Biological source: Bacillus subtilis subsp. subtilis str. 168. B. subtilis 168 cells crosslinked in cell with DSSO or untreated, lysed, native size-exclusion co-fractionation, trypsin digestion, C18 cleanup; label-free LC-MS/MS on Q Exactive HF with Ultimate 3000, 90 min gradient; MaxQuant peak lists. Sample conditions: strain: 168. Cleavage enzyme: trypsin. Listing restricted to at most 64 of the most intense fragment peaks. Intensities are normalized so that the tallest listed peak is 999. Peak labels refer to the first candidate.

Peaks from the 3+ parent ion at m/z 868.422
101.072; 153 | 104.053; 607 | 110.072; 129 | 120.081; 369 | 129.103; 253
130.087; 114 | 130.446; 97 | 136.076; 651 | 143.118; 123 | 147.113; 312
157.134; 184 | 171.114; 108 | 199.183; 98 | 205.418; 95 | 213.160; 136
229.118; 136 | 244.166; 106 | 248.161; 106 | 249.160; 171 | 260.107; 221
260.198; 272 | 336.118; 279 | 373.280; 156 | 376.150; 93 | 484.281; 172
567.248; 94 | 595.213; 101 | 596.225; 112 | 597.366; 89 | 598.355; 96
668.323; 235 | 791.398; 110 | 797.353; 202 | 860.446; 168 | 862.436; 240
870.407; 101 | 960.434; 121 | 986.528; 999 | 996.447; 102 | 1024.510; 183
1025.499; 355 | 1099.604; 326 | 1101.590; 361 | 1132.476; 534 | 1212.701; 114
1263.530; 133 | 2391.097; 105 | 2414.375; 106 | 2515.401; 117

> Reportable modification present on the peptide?
Modified: yes (oxidation on M1).

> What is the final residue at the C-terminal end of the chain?
Lysine (K).

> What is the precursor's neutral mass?
2602.244 Da; that is (m/z − 1.00728) times 3.

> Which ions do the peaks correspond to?
147.113 y(1) +K, 260.198 y(2) +L, 373.280 y(3) +I, 986.528 y(8), 1099.604 y(9) +I, 1212.701 y(10) +L, 668.323 b(6), 797.353 b(7) +E, 960.434 b(8) +Y, 1132.476 b(10) +GD, 1263.530 b(11) +M, 129.103 y(1)-H2O, 130.087 y(1)-NH3, 143.118 internal-GI-CO, 171.114 internal-GI, 260.107 internal-MQ, 336.118 internal-YGD, 101.072 Q immonium, 104.053 M immonium, 110.072 H immonium, 120.081 F immonium, 136.076 Y immonium

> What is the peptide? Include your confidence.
{"M[+15.9949]VHNGIEYGDMQLISESYFILK": "98%"}

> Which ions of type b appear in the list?
b6, b7, b8, b10 and b11.